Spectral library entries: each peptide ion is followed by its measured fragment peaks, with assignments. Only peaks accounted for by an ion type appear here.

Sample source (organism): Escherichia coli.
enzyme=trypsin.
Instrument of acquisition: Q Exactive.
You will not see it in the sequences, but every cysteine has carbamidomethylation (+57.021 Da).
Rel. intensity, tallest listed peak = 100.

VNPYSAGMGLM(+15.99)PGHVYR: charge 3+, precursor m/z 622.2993
104.053  7 "imm(M)"; 110.072  30 "imm(H)"; 136.076  50 "imm(Y)"; 175.119  24 "y1"; 186.124  13 "a2";
197.092  27 "b2-NH3"; 214.119  40 "b2"; 216.098  12 "int SAG"; 287.658  9 "y4 2+"; 292.140  8 "int PGH";
338.182  19 "y2"; 348.155  18 "int PYS"; 364.695  11 "y6 2+"; 437.250  9 "y3"; 438.214  7 "y7 2+";
523.265  9 "y9 2+"; 551.263  21 "y15 3+"; 574.310  10 "y4"; 588.786  7 "y10 2+"; 617.296  10 "y11 2+";
631.331  12 "y5"; 696.331  15 "y13 2+"; 728.384  100 "y6"; 811.421  15 "y7-CH4SO"; 826.390  27 "y15 2+";
875.419  9 "y7"; 981.525  21 "y9-CH4SO"; 1045.524  9 "y9"
How sure: confident, 99%

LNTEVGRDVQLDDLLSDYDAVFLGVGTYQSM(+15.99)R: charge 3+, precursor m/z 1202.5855
120.081  6 "imm(F)"; 175.119  6 "y1"; 228.134  7 "b2"; 279.097  6 "int DY"; 344.145  18 "int LDD";
350.134  7 "int YDA"; 394.124  6 "int DYD"; 409.187  13 "y3"; 457.229  9 "int LDDL"; 465.161  7 "int DYDA";
472.204  6 "int QLDD"; 473.246  6 "y4-CH4SO"; 481.156  10 "int SDYD"; 537.243  9 "y4"; 700.308  12 "y5";
728.358  30 "b13 2+"; 737.357  8 "y6-CH4SO"; 776.389  6 "b14-NH3 2+"; 784.899  17 "b14 2+"; 794.379  39 "y7-CH4SO";
801.353  13 "y6"; 841.441  6 "b15 2+"; 858.377  66 "y7"; 885.444  10 "b8"; 893.449  10 "y8-CH4SO";
950.469  60 "y9-CH4SO"; 957.446  20 "y8"; 984.511  15 "b9"; 1014.467  100 "y9"; 1063.555  28 "y10-CH4SO";
1108.027  7 "b20-H2O 2+"; 1112.573  22 "b10"; 1127.550  39 "y10"; 1210.620  44 "y11-CH4SO"; 1225.657  18 "b11";
1274.618  47 "y11"; 1309.688  7 "y12-CH4SO"; 1340.679  17 "b12"; 1373.688  15 "y12"; 1455.709  26 "b13";
1495.749  7 "y14-CH4SO"; 1559.753  6 "y14"; 1560.751  7 "y14 isotope"; 1568.791  29 "b14"; 1653.887  5 "a15";
1681.878  23 "b15"; 1768.902  7 "b16"; 1883.934  7 "b17"
How sure: confident, 99%

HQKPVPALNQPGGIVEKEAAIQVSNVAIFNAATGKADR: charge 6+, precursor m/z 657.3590
120.081  9 "imm(F)"; 157.134  14 "int AL-CO"; 169.097  8 "int PA"; 175.119  13 "y1"; 185.129  9 "int AL";
186.124  10 "int GK"; 202.082  18 "int SN"; 214.119  9 "int NV"; 262.119  9 "int FN"; 266.125  13 "b2";
285.156  10 "int NVA"; 301.151  15 "int VSN"; 333.156  7 "int FNA"; 361.183  9 "y3"; 372.188  12 "int SNVA";
379.719  9 "b7 2+"; 400.219  10 "int KEAA"; 436.261  19 "b8 2+"; 452.236  15 "y9 2+"; 484.769  7 "b9-NH3 2+";
485.271  7 "b9-NH3 2+ isotope"; 493.283  14 "b9 2+"; 525.770  57 "y10 2+"; 546.300  15 "y5"; 548.799  15 "b10-NH3 2+";
557.312  84 "b10 2+"; 582.312  44 "y11 2+"; 590.342  20 "b5"; 597.330  8 "b11-NH3 2+"; 617.831  100 "y12 2+";
647.347  27 "y6"; 662.860  20 "b13 2+"; 665.366  11 "b19 3+"; 667.365  19 "y13 2+"; 689.045  23 "b20 3+";
718.384  35 "y7"; 719.400  26 "b14 2+"; 724.387  20 "y14 2+"; 726.740  12 "b21 3+"; 759.389  8 "y15-NH3 2+";
767.903  30 "y15 2+"; 768.939  9 "b15 2+"; 789.422  26 "y8"; 817.436  13 "y16 2+"; 833.458  18 "b16 2+";
871.518  9 "b8"; 881.472  8 "y17 2+"; 903.465  36 "y9"; 985.559  8 "b9"; 1033.064  19 "b20 2+";
1050.533  48 "y10"; 1089.606  9 "b21 2+"; 1113.618  17 "b10"; 1163.618  16 "y11"; 1193.653  8 "b35 3+";
1234.655  9 "y12"
How sure: confident, 99%